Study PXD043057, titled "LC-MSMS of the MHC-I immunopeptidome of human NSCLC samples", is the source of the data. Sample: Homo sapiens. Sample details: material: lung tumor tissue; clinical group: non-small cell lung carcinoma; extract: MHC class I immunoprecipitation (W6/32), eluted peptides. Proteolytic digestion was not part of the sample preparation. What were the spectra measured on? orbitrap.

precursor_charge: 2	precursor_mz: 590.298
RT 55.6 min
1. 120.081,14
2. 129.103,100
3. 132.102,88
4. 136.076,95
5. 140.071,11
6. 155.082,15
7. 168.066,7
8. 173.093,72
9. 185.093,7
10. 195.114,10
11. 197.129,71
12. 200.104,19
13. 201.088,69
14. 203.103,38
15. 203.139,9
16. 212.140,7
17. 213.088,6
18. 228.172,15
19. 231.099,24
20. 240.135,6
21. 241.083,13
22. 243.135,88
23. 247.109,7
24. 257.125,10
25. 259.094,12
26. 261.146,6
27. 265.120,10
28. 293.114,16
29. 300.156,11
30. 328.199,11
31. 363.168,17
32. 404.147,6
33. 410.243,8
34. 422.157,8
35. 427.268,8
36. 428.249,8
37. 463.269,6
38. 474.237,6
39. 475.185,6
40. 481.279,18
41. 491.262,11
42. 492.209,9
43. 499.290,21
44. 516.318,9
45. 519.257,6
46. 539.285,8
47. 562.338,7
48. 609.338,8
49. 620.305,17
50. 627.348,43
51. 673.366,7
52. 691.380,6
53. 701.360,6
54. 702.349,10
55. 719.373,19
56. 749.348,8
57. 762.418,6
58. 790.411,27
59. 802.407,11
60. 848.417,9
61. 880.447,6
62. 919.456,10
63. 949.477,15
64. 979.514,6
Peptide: AEVKAQYEEI [99%]
Intensity explained: 62%
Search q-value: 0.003
What each peak is: 136.076: Imm-Y, 132.102: y1, 243.135: y2-H2O, 173.093: a2, 201.088: b2, 627.348: b6, 790.411: b7, 231.099: internal EE-CO, 499.290: b5, 200.104: internal AQ, 481.279: b5-H2O, 363.168: internal AQY, 293.114: internal YE, 228.172: internal VK, 241.083: internal EE-H2O, 259.094: internal EE, 491.262: internal KAQY, 328.199: internal KAQ, 300.156: b3, 919.456: b8, 265.120: internal YE-CO, 492.209: internal AQYE, 427.268: internal VKAQ, 410.243: b4-H2O, 422.157: internal YEE, 609.338: b6-H2O, 428.249: b4, 404.147: internal YEE-H2O, 261.146: y2, 979.514: y8, 762.418: a7, 880.447: y7